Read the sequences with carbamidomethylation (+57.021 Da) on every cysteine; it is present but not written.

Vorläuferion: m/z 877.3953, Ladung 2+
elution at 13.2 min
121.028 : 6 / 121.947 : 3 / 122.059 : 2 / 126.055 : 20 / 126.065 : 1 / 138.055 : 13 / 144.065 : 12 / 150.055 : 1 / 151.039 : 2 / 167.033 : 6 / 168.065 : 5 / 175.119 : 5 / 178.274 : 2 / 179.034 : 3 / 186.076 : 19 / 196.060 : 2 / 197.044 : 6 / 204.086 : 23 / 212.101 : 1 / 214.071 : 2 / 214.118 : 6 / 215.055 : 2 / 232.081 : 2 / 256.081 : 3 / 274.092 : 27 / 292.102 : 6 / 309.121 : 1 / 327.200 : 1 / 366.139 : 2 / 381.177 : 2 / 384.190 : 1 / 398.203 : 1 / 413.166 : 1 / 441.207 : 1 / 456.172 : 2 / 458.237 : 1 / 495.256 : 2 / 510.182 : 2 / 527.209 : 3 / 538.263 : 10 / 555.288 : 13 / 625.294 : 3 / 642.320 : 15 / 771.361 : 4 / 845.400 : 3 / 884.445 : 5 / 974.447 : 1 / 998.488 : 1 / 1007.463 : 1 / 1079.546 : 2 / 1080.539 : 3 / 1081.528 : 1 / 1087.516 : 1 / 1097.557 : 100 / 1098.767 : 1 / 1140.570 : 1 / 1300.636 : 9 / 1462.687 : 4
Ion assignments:
- 138.06: HexNAc fragment
- 144.07: HexNAc fragment
- 168.07: HexNAc-2H2O
- 175.12: y1+
- 186.08: HexNAc-H2O
- 204.09: HexNAc
- 214.12: b2+
- 274.09: NeuAc-H2O
- 292.10: NeuAc
- 327.20: b3+
- 366.14: HexHexNAc
- 381.18: PGPE internal
- 384.19: y3-NH3+
- 441.21: y4-NH3+
- 458.24: y4+
- 538.26: y5-NH3+
- 555.29: y5+
- 625.29: y6-NH3+
- 642.32: y6+
- 771.36: y7+
- 884.45: y8+
- 998.49: y9+
- 1097.56: Y0+
- 1300.64: Y1+
Peptide candidates: {"VNLES(O-HexNAc1Hex1NeuAc1)PGPER": "highly likely"}
Elemental formula: C71H116N16O35
Error: -1.6 ppm
Bonds covered: 7 of 9
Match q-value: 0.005
From protein: Neurosecretory protein VGF (VGF, O15240)
Organism: Homo sapiens

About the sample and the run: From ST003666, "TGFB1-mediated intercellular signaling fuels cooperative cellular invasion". Sample origin: Homo sapiens. Digestion protease: trypsin. MS instrument: Thermo Orbitrap Fusion Lumos Tribrid | fragmentation: HCD.